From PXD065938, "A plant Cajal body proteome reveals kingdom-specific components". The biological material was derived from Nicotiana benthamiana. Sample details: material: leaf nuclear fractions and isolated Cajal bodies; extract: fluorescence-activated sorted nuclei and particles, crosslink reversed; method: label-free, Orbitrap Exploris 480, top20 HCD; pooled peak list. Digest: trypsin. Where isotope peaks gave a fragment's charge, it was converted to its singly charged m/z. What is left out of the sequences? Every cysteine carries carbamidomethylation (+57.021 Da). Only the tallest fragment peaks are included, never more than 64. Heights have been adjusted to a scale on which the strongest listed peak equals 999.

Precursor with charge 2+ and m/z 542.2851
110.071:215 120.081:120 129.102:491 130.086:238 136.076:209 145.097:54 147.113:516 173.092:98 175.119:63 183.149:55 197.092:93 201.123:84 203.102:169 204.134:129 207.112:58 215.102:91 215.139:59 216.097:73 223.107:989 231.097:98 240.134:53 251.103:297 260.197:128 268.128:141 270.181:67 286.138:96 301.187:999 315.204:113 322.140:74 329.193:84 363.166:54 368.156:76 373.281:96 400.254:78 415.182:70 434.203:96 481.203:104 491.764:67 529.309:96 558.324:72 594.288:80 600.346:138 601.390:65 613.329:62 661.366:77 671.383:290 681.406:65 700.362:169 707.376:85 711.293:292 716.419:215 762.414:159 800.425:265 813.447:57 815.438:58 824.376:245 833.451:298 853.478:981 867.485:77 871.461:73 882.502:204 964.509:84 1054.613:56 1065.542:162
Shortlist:
- TEHDLDILK - firm, 99%
Modifications: none | Intensity explained: 37% | Bond coverage: 7 of 8 | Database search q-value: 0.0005 | Observed mass: 1082.556 Da | Order not shown by the fragments: L5-D6
Matched peaks:
110.071 215 Imm-H
120.081 120 ?
129.102 491 y1-H2O
130.086 238 y1-NH3
136.076 209 ?
145.097 54 ?
147.113 516 y1
173.092 98 ?
175.119 63 ?
183.149 55 ?
197.092 93 ?
201.123 84 ?
203.102 169 a2
204.134 129 ?
207.112 58 ?
215.102 91 ?
215.139 59 ?
216.097 73 ?
223.107 989 ?
231.097 98 b2
240.134 53 ?
251.103 297 ?
260.197 128 y2
268.128 141 ?
270.181 67 ?
286.138 96 ?
301.187 999 ?
315.204 113 ?
322.140 74 ?
329.193 84 ?
363.166 54 ?
368.156 76 b3
373.281 96 y3
400.254 78 ?
415.182 70 ?
434.203 96 ?
481.203 104 internal HDLD
491.764 67 y8 2+
529.309 96 ?
558.324 72 ?
594.288 80 ?
600.346 138 ?
601.390 65 y5
613.329 62 ?
661.366 77 ?
671.383 290 ?
681.406 65 ?
700.362 169 ?
707.376 85 ?
711.293 292 b6
716.419 215 y6
762.414 159 ?
800.425 265 ?
813.447 57 ?
815.438 58 ?
824.376 245 b7
833.451 298 ?
853.478 981 y7
867.485 77 ?
871.461 73 ?
882.502 204 ?
964.509 84 y8-H2O
1054.613 56 ?
1065.542 162 ?